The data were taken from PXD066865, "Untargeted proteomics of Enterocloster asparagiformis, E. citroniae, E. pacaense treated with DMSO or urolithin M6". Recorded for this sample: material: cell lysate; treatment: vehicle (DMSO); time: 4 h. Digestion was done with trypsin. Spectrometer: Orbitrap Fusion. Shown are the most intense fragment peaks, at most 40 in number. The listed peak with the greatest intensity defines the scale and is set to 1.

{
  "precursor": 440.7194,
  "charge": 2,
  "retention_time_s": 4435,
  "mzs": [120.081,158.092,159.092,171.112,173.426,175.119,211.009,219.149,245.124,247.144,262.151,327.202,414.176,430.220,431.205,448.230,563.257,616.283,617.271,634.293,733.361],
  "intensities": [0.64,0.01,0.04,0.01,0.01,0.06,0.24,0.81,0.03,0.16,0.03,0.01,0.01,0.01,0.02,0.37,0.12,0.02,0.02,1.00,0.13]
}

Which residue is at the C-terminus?
Arginine, i.e. R.

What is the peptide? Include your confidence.
#1 FVADWSR	0.99

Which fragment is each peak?
175.119 y1 +R, 262.151 y2 +S, 448.230 y3 +W, 563.257 y4 +D, 634.293 y5 +A, 733.361 y6 +V, 247.144 b2 +FV, 158.092 y1-NH3, 245.124 y2-NH3, 430.220 y3-H2O, 431.205 y3-NH3, 616.283 y5-H2O, 617.271 y5-NH3, 219.149 a2, 171.112 int. VA, 120.081 Imm-F, 159.092 Imm-W

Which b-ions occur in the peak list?
b2.

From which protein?
Glutamate synthase (NADPH/NADH) small chain (gltA, A0A3E2VRQ3, Enterocloster citroniae), residues 118 to 124 (not unique: other genes encoding it, 2).